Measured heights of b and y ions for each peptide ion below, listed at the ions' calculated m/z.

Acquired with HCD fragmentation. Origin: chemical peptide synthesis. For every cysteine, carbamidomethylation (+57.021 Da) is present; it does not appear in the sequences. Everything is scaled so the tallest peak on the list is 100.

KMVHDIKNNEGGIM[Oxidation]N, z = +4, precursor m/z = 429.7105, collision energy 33
- 133.0608 (100) [y1]
- 248.6387 (3) [b4++]
- 260.1427 (2) [b2]
- 280.0962 (7) [y2]
- 306.1521 (4) [b5++]
- 359.2112 (8) [b3]
- 362.6942 (2) [b6++]
- 426.7416 (1) [b7++]
- 441.8873 (6) [b12+++]
- 483.7631 (4) [b8++]
- 496.2701 (9) [b4]
- 540.7845 (3) [b9++]
- 605.3058 (3) [b10++]
- 611.2970 (8) [b5]
- 633.8166 (2) [b11++]
- 662.3273 (32) [b12++]
- 718.8694 (4) [b13++]
- 724.3810 (8) [b6]

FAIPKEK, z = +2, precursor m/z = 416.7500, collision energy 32
- 147.1128 (36) [y1]
- 219.1128 (88) [b2]
- 251.1552 (7) [y4++]
- 276.1554 (38) [y2]
- 404.2504 (14) [y3]
- 501.3031 (100) [y4]
- 614.3872 (17) [y5]
- 685.4243 (6) [y6]

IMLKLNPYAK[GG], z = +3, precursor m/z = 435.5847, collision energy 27
- 245.1318 (57) [b2]
- 261.1557 (92) [y1]
- 296.6581 (14) [y4++]
- 332.1928 (100) [y2]
- 358.2159 (6) [b3]
- 405.7489 (19) [b7++]
- 486.3109 (15) [b4]
- 495.2562 (14) [y3]
- 530.8111 (25) [y8++]
- 592.3090 (71) [y4]
- 596.3314 (42) [y9++]
- 599.3949 (12) [b5]
- 713.4379 (72) [b6]
- 810.4906 (4) [b7]
- 819.4359 (14) [y6]
- 947.5309 (20) [y7]

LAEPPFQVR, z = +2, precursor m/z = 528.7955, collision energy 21
- 175.1190 (2) [y1]
- 185.1284 (23) [b2]
- 274.1874 (3) [y2]
- 314.1711 (20) [b3]
- 323.6872 (11) [y5++]
- 372.2136 (100) [y6++]
- 402.2459 (2) [y3]
- 411.2238 (2) [b4]
- 436.7349 (11) [y7++]
- 472.2534 (1) [y8++]
- 549.3143 (1) [y4]
- 646.3671 (11) [y5]
- 743.4199 (53) [y6]
- 872.4625 (11) [y7]
- 943.4996 (3) [y8]

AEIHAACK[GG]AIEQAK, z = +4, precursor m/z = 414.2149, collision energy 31
- 147.1128 (29) [y1]
- 201.0870 (27) [b2]
- 218.1499 (33) [y2]
- 226.1186 (5) [b4++]
- 294.6712 (3) [y5++]
- 297.1557 (3) [b6++]
- 330.1898 (3) [y6++]
- 346.2085 (21) [y3]
- 377.1711 (2) [b7++]
- 451.2299 (18) [b4]
- 475.2511 (90) [y4]
- 485.2575 (7) [y12+++]
- 498.2400 (6) [b8++]
- 522.2671 (26) [b5]
- 531.2740 (8) [y8++]
- 533.7585 (2) [b9++]
- 566.7926 (3) [y9++]
- 588.3351 (100) [y5]
- 593.3042 (15) [b6]
- 602.3112 (6) [y10++]
- 659.3723 (76) [y6]
- 670.8406 (11) [y11++]
- 753.3348 (10) [b7]
- 901.5101 (4) [y7]
- 995.4727 (2) [b8]

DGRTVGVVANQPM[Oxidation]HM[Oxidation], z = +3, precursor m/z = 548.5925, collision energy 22
- 166.0532 (7) [y1]
- 274.1038 (6) [y4++]
- 303.1122 (3) [y2]
- 338.1331 (2) [y5++]
- 343.1850 (5) [b7++]
- 392.7192 (13) [b8++]
- 395.1545 (3) [y6++]
- 428.2378 (7) [b9++]
- 430.6731 (2) [y7++]
- 450.1476 (1) [y3]
- 480.2073 (2) [y8++]
- 485.2592 (5) [b10++]
- 529.2729 (2) [b5]
- 547.2003 (32) [y4]
- 549.2885 (100) [b11++]
- 586.2944 (5) [b6]
- 675.2589 (2) [y5]
- 685.3628 (27) [b7]
- 784.4312 (16) [b8]
- 789.3018 (8) [y6]
- 855.4683 (8) [b9]
- 860.3389 (5) [y7]
- 969.5112 (1) [b10]
- 1097.5698 (2) [b11]

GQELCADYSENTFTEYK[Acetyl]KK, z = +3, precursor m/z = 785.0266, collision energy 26
- 147.1128 (4) [y1]
- 186.0873 (36) [b2]
- 275.2078 (2) [y2]
- 315.1299 (33) [b3]
- 428.2140 (5) [b4]
- 608.3766 (4) [y4]
- 708.8539 (4) [y11++]
- 790.3856 (16) [y12++]
- 838.4669 (5) [y6]
- 847.8990 (28) [y13++]
- 883.4176 (55) [y14++]
- 963.4329 (100) [y15++]
- 985.5353 (4) [y7]
- 1019.9750 (52) [y16++]
- 1084.4962 (57) [y17++]
- 1200.6259 (4) [y9]
- 1416.7006 (9) [y11]